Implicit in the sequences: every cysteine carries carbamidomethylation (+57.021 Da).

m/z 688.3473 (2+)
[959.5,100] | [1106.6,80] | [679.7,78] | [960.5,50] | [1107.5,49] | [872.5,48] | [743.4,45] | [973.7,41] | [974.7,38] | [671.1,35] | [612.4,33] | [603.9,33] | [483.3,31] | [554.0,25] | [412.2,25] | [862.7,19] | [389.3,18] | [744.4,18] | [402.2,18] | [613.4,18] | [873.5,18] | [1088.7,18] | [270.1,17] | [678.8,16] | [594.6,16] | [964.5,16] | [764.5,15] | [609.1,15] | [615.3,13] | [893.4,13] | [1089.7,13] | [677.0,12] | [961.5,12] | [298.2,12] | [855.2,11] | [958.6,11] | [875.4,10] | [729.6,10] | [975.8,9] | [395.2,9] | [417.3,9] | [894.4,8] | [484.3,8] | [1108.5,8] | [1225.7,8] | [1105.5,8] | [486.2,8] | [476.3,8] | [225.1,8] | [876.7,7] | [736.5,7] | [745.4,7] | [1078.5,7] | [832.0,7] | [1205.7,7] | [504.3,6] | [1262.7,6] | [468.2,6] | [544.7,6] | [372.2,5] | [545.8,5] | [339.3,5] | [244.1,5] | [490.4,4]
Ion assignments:
ion	m/z
y8	959.5
y9	1106.6
precursor-18^2+	679.7
y8 isotope	960.5
y9 isotope	1107.5
y7	872.5
y6	743.4
y5	612.4
y4	483.3
y9^2+	554.0
y3	412.2
a4	389.3
y6 isotope	744.4
y7 isotope	873.5
b3	270.1
b9	964.5
b7	764.5
b6-18	615.3
b8	893.4
y2	298.2
b8-18	875.4
y3-17	395.2
b4	417.3
b8 isotope	894.4
y4 isotope	484.3
b11	1225.7
b5-18	486.2
a5	476.3
a7	736.5
b10	1078.5
y10	1205.7
b5	504.3
y11	1262.7
y6^2+	372.2
Proposed peptides:
* LGVFSEMEANFK[+4.0251] [0.99]
Modifications: a SILAC label on K12; Molecular formula: C62H90[2H]4N14O19S; Bond coverage: 11 of 11; Taxon: Homo sapiens; Measured neutral mass: 1374.680 Da; Residues whose order the peaks leave open: none

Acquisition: Material from Homo sapiens was analysed. Affinity purification of GFP-tagged H/ACA RNP proteins (NAF1, NHP2, GAR1) from inducible HEK293 cells with SILAC labelling against control cells without the tagged protein. The aim is to map the interactome and the assembly intermediates of box H/ACA RNPs. Digestion: trypsin. Instrument: LTQ Orbitrap Elite. Low-resolution MS/MS; allow 0.5 m/z on fragment masses.